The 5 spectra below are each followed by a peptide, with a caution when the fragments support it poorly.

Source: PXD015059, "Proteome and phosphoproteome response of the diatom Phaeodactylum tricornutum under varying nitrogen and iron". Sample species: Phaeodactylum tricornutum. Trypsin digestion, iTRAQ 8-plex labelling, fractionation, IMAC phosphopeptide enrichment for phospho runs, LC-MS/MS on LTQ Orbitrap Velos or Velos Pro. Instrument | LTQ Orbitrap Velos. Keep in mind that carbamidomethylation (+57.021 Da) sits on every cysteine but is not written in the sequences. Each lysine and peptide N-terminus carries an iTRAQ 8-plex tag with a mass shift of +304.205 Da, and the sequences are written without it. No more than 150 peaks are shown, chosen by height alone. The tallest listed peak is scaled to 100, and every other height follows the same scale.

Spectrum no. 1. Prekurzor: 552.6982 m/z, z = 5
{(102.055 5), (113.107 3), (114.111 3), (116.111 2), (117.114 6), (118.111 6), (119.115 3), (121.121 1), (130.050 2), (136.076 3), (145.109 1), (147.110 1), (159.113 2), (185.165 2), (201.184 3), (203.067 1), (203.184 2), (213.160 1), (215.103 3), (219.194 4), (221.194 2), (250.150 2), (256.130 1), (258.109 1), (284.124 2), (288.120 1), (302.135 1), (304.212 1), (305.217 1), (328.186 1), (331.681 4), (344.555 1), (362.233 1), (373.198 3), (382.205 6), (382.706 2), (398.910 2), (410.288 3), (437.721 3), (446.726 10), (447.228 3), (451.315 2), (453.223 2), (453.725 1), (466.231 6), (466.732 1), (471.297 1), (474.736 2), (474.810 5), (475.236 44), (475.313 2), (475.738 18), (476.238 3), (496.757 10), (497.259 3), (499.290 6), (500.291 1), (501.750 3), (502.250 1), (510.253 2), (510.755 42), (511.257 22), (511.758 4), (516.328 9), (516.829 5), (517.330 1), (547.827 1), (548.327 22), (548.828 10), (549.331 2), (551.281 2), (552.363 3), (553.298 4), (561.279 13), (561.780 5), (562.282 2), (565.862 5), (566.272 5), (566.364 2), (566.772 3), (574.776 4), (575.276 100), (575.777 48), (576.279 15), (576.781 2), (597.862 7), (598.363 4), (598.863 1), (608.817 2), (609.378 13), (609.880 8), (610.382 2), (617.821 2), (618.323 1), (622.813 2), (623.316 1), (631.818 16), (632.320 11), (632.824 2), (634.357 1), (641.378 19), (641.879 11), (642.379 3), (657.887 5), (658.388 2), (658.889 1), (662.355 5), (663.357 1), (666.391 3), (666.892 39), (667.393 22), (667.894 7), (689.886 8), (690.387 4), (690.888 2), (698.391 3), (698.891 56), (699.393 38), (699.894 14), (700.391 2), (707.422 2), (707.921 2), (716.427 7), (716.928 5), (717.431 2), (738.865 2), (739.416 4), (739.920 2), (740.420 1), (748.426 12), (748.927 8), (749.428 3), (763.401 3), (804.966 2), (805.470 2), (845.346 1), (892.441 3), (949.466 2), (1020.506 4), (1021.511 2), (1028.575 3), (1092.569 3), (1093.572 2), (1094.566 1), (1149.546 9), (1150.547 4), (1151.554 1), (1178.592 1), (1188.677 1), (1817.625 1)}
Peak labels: nothing assigned
Peptide call: unknown

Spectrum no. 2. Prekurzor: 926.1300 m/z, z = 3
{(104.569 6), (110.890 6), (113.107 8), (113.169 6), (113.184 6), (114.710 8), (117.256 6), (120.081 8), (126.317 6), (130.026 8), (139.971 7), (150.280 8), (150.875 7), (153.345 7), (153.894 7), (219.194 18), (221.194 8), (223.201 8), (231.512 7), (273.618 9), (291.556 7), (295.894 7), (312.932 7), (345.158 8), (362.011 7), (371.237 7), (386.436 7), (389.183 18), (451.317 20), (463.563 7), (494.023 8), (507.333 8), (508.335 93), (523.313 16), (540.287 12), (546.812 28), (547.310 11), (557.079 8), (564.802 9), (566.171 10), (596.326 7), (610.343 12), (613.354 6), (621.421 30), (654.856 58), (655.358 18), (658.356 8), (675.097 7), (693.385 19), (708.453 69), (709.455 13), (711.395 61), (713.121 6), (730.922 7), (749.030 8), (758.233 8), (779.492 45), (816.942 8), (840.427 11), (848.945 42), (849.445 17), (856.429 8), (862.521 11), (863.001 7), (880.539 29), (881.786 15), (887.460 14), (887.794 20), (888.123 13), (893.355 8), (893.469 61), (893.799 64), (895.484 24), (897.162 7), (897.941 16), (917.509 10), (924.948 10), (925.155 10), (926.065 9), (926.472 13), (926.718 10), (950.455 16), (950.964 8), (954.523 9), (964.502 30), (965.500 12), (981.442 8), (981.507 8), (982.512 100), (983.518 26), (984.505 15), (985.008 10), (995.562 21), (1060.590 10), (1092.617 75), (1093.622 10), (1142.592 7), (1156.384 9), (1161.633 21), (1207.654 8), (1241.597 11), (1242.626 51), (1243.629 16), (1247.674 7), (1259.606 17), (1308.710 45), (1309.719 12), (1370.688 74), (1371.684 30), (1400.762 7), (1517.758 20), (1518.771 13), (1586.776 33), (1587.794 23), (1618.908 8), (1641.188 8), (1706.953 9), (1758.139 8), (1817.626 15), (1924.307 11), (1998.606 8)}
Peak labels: 451.32 y1, 508.34 y2, 621.42 y3, 708.45 y4, 779.49 y5, 880.54 y6, 995.56 y7, 1092.62 y8, 546.81 y8^2, 1259.61 y9, 897.94 y13^2, 523.31 b2, 610.34 b3, 711.40 b4, 895.48 b6, 982.51 b7, 1242.63 b9, 1370.69 b10, 1517.76 b11, 862.52 y6-18, 1161.63 y9-98, 1241.60 y9-18, 1308.71 y10-98, 654.86 y10-98^2, 848.95 y13-98^2, 984.51 y16-98^2, 693.39 b4-18, 964.50 b7-18, 1586.78 b12-98, 954.52 a7, 893.47 prec-98^3, 389.18 internal-PYQ, 113.11 tag reporter, 547.31 y8^2+i, 655.36 y10-98^2+i, 709.46 y4+i, 849.45 y13-98^2+i, 893.80 prec-98^3+i, 965.50 b7-18+i, 983.52 b7+i, 985.01 y16-98^2+i, 1093.62 y8+i, 1243.63 b9+i, 1309.72 y10-98+i, 1371.68 b10+i, 1518.77 b11+i, 1587.79 b12-98+i
Peptide call: AFSTPSSPYQFS(+79.97)PDTASLGK, 99%
PTMs: phosphorylation on S12 | Elemental formula: C108[13C]14H187N28[15N]2O41P | Bonds covered: 16 of 19

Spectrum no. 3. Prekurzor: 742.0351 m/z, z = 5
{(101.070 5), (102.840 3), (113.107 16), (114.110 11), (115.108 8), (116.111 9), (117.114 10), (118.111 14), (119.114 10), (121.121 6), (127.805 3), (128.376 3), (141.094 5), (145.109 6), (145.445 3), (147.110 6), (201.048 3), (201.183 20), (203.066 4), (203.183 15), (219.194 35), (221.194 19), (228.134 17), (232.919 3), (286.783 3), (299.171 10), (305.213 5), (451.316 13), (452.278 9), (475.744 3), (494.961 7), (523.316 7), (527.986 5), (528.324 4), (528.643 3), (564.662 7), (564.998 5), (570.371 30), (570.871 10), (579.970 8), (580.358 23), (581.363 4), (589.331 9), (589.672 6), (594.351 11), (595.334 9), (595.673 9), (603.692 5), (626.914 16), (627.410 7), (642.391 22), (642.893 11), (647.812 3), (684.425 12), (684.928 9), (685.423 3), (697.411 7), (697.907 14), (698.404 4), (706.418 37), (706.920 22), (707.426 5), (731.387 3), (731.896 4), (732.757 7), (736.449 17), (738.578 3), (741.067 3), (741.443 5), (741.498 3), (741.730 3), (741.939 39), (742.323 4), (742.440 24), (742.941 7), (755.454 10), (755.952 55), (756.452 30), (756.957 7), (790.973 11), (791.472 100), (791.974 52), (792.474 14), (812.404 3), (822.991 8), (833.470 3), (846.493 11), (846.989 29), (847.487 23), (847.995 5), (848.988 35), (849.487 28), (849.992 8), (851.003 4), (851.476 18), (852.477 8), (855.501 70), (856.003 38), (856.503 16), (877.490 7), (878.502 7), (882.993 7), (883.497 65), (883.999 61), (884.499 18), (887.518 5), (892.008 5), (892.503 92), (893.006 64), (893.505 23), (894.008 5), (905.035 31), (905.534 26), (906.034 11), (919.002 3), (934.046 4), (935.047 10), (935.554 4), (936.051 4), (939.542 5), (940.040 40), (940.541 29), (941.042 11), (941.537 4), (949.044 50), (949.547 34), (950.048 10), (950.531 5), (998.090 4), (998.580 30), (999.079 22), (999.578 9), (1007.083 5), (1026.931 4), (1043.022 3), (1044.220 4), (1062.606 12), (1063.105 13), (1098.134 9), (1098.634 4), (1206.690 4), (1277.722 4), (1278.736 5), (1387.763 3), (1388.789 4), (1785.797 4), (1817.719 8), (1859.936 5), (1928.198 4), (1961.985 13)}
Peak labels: 451.32 y1, 580.36 y2, 736.45 y4, 851.48 y5, 642.39 y6^2, 706.42 y7^2, 755.95 y8^2, 527.99 y9^3, 855.50 y10^2, 905.04 y11^2, 603.69 y11^3, 452.28 b1, 523.32 b2, 594.35 b3, 570.37 b5^2, 626.91 b6^2, 684.43 b7^2, 791.47 b9^2, 848.99 b10^2, 892.50 b11^2, 949.04 b12^2, 998.58 b13^2, 1062.61 b14^2, 1098.13 b15^2, 833.47 y5-18, 697.41 y7-18^2, 697.91 y7-17^2, 846.49 y10-18^2, 846.99 y10-17^2, 883.50 b11-18^2, 940.04 b12-18^2, 203.07 internal-DS, 228.13 internal-VQ, 299.17 internal-VQA, 101.07 Q immonium, 305.21 intact tag, 113.11 tag reporter, 114.11 tag reporter, 115.11 tag reporter, 116.11 tag reporter, 117.11 tag reporter, 118.11 tag reporter, 119.11 tag reporter, 121.12 tag reporter, 528.32 y9^3+i, 570.87 b5^2+i, 581.36 y2+i, 627.41 b6^2+i, 642.89 y6^2+i, 684.93 b7^2+i, 685.42 b7^2+2i, 698.40 y7-17^2+i, 706.92 y7^2+i, 707.43 y7^2+2i, 756.45 y8^2+i, 756.96 y8^2+2i, 791.97 b9^2+i, 792.47 b9^2+2i, 847.49 y10-17^2+i, 848.00 y10-17^2+2i, 849.49 b10^2+i, 849.99 b10^2+2i, 852.48 y5+i, 856.00 y10^2+i, 856.50 y10^2+2i, 884.00 b11-18^2+i, 884.50 b11-18^2+2i, 893.01 b11^2+i, 893.51 b11^2+2i, 894.01 b11^2+3i, 905.53 y11^2+i, 906.03 y11^2+2i, 940.54 b12-18^2+i, 941.04 b12-18^2+2i, 941.54 b12-18^2+3i, 949.55 b12^2+i, 950.05 b12^2+2i, 999.08 b13^2+i, 999.58 b13^2+2i, 1063.11 b14^2+i, 1098.63 b15^2+i
Peptide call: FAALKLDDVDSIVQAVQKDGVEK as its M+1 isotope, 99%
PTMs: only the fixed ones | Elemental formula: C138[13C]28H278N40[15N]4O49 | Bonds covered: 19 of 22

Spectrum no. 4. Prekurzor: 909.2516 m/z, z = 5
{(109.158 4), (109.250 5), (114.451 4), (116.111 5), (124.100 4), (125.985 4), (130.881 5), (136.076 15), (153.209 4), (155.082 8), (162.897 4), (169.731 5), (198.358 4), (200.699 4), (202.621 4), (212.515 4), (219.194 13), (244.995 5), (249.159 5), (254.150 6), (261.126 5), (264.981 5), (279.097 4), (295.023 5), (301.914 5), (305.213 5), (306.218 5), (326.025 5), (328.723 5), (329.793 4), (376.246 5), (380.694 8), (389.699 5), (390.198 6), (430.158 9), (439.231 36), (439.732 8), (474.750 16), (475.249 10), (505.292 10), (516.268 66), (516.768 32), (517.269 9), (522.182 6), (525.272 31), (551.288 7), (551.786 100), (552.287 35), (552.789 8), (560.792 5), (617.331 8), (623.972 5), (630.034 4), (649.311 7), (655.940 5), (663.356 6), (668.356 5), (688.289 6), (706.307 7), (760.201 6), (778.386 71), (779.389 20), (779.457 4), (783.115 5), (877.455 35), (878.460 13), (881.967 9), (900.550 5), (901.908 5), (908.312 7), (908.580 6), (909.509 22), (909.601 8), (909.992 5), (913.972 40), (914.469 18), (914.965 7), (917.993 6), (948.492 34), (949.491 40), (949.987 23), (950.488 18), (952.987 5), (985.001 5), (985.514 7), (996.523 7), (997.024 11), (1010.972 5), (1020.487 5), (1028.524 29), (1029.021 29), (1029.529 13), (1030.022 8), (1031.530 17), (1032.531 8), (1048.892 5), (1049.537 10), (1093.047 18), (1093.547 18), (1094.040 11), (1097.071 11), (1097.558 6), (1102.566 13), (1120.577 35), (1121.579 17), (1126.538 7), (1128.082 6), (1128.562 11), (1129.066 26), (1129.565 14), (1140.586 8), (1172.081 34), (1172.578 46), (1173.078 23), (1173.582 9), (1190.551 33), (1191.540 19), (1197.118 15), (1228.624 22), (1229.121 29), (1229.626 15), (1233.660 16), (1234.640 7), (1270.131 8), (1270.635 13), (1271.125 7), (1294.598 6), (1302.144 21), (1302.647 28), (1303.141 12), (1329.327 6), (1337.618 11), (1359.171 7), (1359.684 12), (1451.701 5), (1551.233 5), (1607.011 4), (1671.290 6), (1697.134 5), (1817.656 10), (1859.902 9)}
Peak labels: 649.31 y5, 1190.55 y10, 1337.62 y11, 913.97 y13^2, 949.49 y14^2, 985.00 y15^2, 1028.52 y16^2, 1093.05 y17^2, 1128.56 y18^2, 1172.08 y19^2, 1228.62 y20^2, 1302.14 y21^2, 1451.70 y24^2, 376.25 b1, 505.29 b2, 663.36 b4, 778.39 b5, 877.46 b6, 948.49 b7, 1049.54 b8, 1120.58 b9, 1233.66 b10, 1126.54 y10-64, 881.97 y13-64^2, 996.52 y16-64^2, 1270.13 y21-64^2, 1031.53 b8-18, 1102.57 b9-18, 261.13 internal-IM(+15.99), 279.10 internal-YD, 136.08 Y immonium, 305.21 intact tag, 116.11 tag reporter, 779.39 b5+i, 878.46 b6+i, 914.47 y13^2+i, 914.97 y13^2+2i, 949.99 y14^2+i, 950.49 y14^2+2i, 985.51 y15^2+i, 997.02 y16-64^2+i, 1029.02 y16^2+i, 1029.53 y16^2+2i, 1030.02 y16^2+3i, 1032.53 b8-18+i, 1093.55 y17^2+i, 1094.04 y17^2+2i, 1121.58 b9+i, 1129.07 y18^2+i, 1129.57 y18^2+2i, 1172.58 y19^2+i, 1173.08 y19^2+2i, 1173.58 y19^2+3i, 1191.54 y10+i, 1229.12 y20^2+i, 1229.63 y20^2+2i, 1270.64 y21-64^2+i, 1271.13 y21-64^2+2i, 1302.65 y21^2+i, 1303.14 y21^2+2i
Peptide call: AEASDVATAIYDGADAIM(+15.99)LSAESAAGKFPEESVAM(+15.99)QQR as its M+1 isotope, 99%
PTMs: oxidation on M18 and oxidation on M35 | Elemental formula: C179[13C]14H310N50[15N]2O69S2 | Bonds covered: 22 of 37

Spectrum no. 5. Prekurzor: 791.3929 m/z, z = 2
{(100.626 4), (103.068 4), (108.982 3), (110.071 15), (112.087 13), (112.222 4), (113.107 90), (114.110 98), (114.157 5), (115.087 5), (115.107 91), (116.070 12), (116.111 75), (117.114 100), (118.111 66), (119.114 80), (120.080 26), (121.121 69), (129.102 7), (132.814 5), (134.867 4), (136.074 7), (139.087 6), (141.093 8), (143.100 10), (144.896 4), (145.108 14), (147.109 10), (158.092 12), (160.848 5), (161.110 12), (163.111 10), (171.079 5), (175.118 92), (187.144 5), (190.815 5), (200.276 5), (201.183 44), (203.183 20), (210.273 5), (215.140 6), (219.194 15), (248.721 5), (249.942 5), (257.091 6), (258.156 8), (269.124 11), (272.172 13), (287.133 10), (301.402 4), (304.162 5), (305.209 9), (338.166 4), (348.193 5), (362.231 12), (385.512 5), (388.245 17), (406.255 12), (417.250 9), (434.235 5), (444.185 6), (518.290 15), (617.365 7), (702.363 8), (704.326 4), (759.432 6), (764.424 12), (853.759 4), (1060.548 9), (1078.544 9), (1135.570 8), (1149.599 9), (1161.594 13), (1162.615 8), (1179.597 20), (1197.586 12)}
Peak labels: 175.12 y1, 304.16 y2, 417.25 y3, 518.29 y4, 617.37 y5, 764.42 y6, 406.26 b1, 158.09 y1-17, 287.13 y2-17, 1078.54 y10-98, 348.19 internal-TFV, 112.09 R-17 immonium, 305.21 intact tag, 113.11 tag reporter, 114.11 tag reporter, 115.11 tag reporter, 116.11 tag reporter, 117.11 tag reporter, 118.11 tag reporter, 119.11 tag reporter, 121.12 tag reporter
Peptide call: TSS(+79.97)GTFVTLER, 60% or TSSGT(+79.97)FVTLER, 30% or TS(+79.97)SGTFVTLER, 10%
The peaks do not settle the modification site.